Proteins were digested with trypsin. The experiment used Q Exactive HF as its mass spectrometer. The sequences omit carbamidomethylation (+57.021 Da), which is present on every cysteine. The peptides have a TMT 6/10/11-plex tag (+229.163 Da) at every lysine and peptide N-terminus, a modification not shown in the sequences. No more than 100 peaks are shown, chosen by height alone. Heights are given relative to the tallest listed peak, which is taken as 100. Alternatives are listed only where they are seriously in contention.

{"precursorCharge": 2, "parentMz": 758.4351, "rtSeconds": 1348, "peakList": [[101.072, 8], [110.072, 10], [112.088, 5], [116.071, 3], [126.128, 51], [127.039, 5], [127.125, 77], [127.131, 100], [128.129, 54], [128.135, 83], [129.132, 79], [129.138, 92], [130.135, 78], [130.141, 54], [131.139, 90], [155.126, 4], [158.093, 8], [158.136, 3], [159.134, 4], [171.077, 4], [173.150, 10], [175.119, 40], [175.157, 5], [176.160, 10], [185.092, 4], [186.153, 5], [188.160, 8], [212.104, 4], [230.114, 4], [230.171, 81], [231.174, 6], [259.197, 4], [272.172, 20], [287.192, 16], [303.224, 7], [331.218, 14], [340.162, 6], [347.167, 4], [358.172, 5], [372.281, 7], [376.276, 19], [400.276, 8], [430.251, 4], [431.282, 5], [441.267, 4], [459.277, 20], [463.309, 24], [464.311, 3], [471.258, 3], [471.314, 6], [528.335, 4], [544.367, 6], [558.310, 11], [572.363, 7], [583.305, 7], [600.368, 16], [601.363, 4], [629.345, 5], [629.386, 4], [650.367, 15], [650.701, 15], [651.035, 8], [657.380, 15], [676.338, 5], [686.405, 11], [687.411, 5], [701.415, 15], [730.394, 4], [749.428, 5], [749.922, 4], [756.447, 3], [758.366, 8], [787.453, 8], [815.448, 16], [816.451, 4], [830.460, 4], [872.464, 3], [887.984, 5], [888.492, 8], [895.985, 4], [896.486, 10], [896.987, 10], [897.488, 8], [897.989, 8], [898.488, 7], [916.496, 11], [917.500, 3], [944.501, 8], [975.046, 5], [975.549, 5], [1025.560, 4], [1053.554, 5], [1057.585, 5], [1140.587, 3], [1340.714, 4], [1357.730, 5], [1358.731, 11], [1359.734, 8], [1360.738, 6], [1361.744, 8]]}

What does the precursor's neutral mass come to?
Neutral mass = 2 × (m/z − 1.00728) = 1514.856 Da.

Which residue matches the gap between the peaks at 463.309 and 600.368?
The interval measures 137.059 and matches histidine (H), residue mass 137.059.

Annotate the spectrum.
127.131 = tag reporter, 129.138 = tag reporter, 131.139 = tag reporter, 128.135 = tag reporter, 230.171 = tag ion, 129.132 = tag reporter, 130.135 = tag reporter, 127.125 = tag reporter, 130.141 = tag reporter, 128.129 = tag reporter, 126.128 = tag reporter, 463.309 = y2, 459.277 = b2, 376.276 = y1, 815.448 = b5, 600.368 = y3, 701.415 = y4, 331.218 = b1, 686.405 = b4, 916.496 = b6, 110.072 = Imm-H, 787.453 = a5, 944.501 = y6, 101.072 = Imm-Q, 303.224 = a1, 572.363 = b3, 544.367 = a3, 231.174 = tag ion 13C, 687.411 = b4 13C, 431.282 = a2, 1053.554 = b7, 1057.585 = y7, 749.428 = p-H2O++, 830.460 = y5, 1025.560 = a7, 816.451 = b5 13C, 441.267 = b2-H2O, 464.311 = y2 13C, 917.500 = b6 13C, 1140.587 = b8

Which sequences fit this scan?
TQLNETHSK (confidence 99%)

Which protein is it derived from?
Kinectin (Ktn1, Q61595), residues 1236 to 1244 (not unique: other genes encoding it, 1).